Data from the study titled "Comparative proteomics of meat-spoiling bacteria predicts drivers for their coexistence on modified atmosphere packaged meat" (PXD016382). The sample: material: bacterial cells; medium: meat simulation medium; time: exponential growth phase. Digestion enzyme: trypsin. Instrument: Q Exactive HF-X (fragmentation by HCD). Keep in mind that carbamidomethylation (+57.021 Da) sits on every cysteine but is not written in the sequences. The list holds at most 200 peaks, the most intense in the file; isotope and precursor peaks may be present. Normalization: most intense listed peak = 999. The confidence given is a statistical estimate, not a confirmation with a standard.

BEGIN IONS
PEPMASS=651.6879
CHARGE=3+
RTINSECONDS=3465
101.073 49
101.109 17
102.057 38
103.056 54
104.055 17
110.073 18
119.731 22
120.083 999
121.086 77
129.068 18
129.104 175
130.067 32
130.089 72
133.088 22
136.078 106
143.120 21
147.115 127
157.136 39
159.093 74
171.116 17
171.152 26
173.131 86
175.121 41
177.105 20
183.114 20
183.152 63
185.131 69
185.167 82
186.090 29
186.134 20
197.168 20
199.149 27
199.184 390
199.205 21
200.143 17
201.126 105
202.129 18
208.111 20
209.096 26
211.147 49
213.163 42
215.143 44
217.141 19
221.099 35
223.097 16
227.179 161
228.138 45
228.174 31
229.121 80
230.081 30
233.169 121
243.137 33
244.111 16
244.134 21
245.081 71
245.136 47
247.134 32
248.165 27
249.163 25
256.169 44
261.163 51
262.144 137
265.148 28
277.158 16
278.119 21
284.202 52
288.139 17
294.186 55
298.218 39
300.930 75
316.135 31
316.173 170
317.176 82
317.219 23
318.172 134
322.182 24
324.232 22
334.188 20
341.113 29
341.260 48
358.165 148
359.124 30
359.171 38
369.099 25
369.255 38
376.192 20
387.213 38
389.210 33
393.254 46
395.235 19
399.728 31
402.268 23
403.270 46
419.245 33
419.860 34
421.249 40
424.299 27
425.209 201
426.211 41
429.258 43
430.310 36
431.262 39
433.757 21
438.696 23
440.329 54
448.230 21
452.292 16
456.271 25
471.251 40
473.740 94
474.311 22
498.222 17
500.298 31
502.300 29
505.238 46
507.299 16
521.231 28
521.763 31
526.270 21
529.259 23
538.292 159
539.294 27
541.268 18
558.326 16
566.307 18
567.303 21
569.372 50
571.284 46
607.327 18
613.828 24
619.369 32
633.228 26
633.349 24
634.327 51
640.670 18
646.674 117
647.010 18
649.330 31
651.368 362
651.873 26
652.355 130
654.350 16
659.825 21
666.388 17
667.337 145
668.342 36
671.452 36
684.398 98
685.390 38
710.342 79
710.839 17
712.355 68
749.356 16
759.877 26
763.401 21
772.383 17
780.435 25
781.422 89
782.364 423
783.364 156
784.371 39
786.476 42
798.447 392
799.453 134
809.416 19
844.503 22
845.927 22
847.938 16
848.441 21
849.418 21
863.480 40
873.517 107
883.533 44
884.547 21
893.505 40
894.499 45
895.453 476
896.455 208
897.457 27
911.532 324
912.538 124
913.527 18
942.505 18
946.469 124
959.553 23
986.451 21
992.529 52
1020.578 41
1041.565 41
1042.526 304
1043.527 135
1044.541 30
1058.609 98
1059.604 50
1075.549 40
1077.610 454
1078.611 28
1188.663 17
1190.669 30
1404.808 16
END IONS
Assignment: KVLVEDNLFLDELYDK
Reliability: almost certain
Mods: none
Molecular formula: C90H141N19O29
Intensity explained: 55%
Bond coverage: 14 of 15
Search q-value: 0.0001
Protein: Toxic anion resistance protein (yaaN, A0A1D2LUV1)
Position in protein: 166-181
Organism: Brochothrix thermosphacta
Measured neutral mass: 1952.042 Da
Order not shown by the fragments: K1-V2
Fragment matches:
147.115	y1
262.144	y2
425.209	y3
538.292	y4
667.337	y5
782.364	y6
895.453	y7
448.230	y7++
1042.526	y8
521.763	y8++
228.174	b2
341.260	b3
440.329	b4
569.372	b5
684.398	b6
798.447	b7
399.728	b7++
911.532	b8
456.271	b8++
1058.609	b9
129.104	y1-H2O
130.089	y1-NH3
244.134	y2-H2O
649.330	y5-H2O
211.147	b2-NH3
324.232	b3-NH3
666.388	b6-H2O
334.188	b6-NH3++
780.435	b7-H2O
781.422	b7-NH3
894.499	b8-NH3
101.109	a1
883.533	a8
185.167	internal VL-CO
200.143	internal NL-CO
201.126	internal VE-CO
213.163	internal VL
215.143	internal EL-CO
228.138	internal NL
229.121	internal VE
230.081	internal DN
233.169	internal LF-CO
243.137	internal EL
245.081	internal ED
249.163	internal LY-CO
261.163	internal LF
277.158	internal LY
341.113	internal EDN-H2O
358.165	internal LDE
359.124	internal EDN
376.192	internal FLD
471.251	internal LDEL
505.238	internal FLDE
521.231	internal DELY
102.057	immonium E
120.083	immonium F
136.078	immonium Y
121.086	immonium F 13C
202.129	internal VE-CO 13C
359.171	internal LDE 13C
426.211	y3 13C
539.294	y4 13C
668.342	y5 13C
783.364	y6 13C
784.371	y6 13C2
799.453	b7 13C
896.455	y7 13C
897.457	y7 13C2
912.538	b8 13C
1043.527	y8 13C
1059.604	b9 13C
Likely co-fragmented peptide: QPIVVTGWEPHWMFTK/3 at m/z 652.68, with y2 248.165, y3 395.235, y5 712.355, y6 849.418, y7 946.469